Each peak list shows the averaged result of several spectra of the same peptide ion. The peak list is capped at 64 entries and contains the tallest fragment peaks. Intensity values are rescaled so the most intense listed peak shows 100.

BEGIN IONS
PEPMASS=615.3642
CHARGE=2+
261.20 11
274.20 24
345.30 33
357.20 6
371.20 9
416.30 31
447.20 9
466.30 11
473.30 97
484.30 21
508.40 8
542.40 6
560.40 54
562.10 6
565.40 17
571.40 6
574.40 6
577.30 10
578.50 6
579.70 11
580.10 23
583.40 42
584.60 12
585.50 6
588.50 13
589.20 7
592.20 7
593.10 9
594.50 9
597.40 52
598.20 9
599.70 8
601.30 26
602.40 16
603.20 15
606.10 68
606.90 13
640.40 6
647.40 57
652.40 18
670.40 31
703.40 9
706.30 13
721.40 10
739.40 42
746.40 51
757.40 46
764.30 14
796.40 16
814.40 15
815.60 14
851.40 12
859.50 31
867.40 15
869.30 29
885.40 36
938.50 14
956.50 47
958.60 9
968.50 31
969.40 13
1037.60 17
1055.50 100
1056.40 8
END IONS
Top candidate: GTIVIVSSGAAVR 0.99
Modified residues: none
Chemical formula: C53H96N16O17
Theoretical neutral mass: 1228.7139 Da
Labelled peaks: 1055.50 b12+ | 473.30 y5+ | 606.10 precursor-H2O++ | 647.40 y7+ | 560.40 y6+ | 746.40 y8+ | 956.50 b11+ | 757.40 b8+ | 739.40 b8-H2O+ | 583.40 b6+ | 885.40 b10+ | 345.30 y3+ | 859.50 y9+ | 416.30 y4+ | 670.40 b7+ | 274.20 y2+ | 484.30 b5+ | 652.40 b7-H2O+ | 565.40 b6-H2O+ | 1037.60 b12-H2O+ | 796.40 b9-H2O+ | 814.40 b9+ | 867.40 b10-H2O+ | 938.50 b11-H2O+ | 584.60 b6+ 13C | 466.30 b5-H2O+ | 958.60 y10+ | 371.20 b4+ | 1056.40 b12+ 13C | 542.40 y6-H2O+

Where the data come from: The sample under study is from Schizosaccharomyces pombe. Fragmentation mode: CID. Fragments were measured at unit resolution, so match them within 0.5 m/z.